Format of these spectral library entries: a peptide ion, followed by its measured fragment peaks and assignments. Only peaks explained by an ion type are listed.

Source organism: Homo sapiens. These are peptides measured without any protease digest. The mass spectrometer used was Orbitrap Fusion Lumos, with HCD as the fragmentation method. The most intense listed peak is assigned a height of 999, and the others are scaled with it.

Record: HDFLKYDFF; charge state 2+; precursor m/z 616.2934
110.071: 999 [immonium H]
120.081: 892 [immonium F]
136.076: 445 [immonium Y]
166.086: 294 [y(1)]
225.099: 74 [a(2)]
235.083: 72 [b(2)-H2O]
235.108: 226 [DF-CO internal]
242.186: 81 [LK internal]
253.093: 767 [b(2)]
263.103: 249 [DF internal]
279.098: 85 [YD internal]
313.154: 314 [y(2)]
376.187: 66 [DFL internal]
382.150: 102 [b(3)-H2O]
393.701: 151 [b(6)-H2O 2+]
400.161: 219 [b(3)]
460.220: 384 [b(7) 2+]
485.252: 115 [a(4)]
513.245: 445 [b(4)]
533.752: 218 [b(8) 2+]
554.261: 169 [KYDF internal]
641.342: 184 [b(5)]
719.343: 208 [y(5)]
786.396: 156 [b(6)-H2O]
804.402: 157 [b(6)]
814.407: 82 [y(6)-H2O]
832.426: 109 [y(6)]
901.425: 162 [b(7)-H2O]
919.432: 339 [b(7)]
979.495: 162 [y(7)]
1066.496: 60 [b(8)]
1094.520: 153 [y(8)]
1095.526: 153 [y(8) M+1]
How sure: 99%